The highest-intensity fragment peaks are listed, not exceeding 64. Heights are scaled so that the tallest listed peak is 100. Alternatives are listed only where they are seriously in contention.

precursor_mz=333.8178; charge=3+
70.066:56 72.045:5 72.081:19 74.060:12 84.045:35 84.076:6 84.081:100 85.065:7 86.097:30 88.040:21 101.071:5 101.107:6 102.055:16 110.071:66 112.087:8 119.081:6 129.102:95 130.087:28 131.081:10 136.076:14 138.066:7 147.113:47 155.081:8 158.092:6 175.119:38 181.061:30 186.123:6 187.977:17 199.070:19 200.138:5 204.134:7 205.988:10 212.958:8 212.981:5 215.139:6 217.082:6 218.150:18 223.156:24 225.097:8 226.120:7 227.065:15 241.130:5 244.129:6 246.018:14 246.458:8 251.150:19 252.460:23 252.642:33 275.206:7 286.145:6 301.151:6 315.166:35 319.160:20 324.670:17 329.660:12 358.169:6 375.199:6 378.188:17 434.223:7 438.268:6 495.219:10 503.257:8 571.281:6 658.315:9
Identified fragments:
y1: 147.113
y1^2: 74.060
y2: 218.150
y4: 434.223
y5: 571.281
y5^2: 286.145
y6: 658.315
y6^2: 329.660
y7^2: 378.188
y7^3: 252.460
y1-18: 129.102
y1-17: 130.087
y2-18: 200.138
b2-18: 227.065
a1: 102.055
a2: 217.082
imm(P): 70.066
imm(E-18): 84.045
imm(K-17): 84.081
imm(D): 88.040
imm(K): 101.107
imm(H): 110.071
Leading candidate: EDPSHSEAK (99%)
PTMs: none
Molecular formula: C40H62N12O18
Theoretical neutral mass: 998.4305 Da
Error: +1.1 ppm
Explained intensity: 54%
Bond coverage: 6 of 8
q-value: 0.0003
Source protein: Prominin 2 (PROM2, E1BM92)
Residues: 457-465
Species: Bos taurus

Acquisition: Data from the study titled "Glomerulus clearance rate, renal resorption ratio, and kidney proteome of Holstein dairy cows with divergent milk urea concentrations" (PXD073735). Taxon: Bos taurus. The sample: strain: German Holstein; material: kidney cortex and medulla; medium: total mixed ration, 15% crude protein. Digestion: trypsin. Instrument = Q Exactive HF.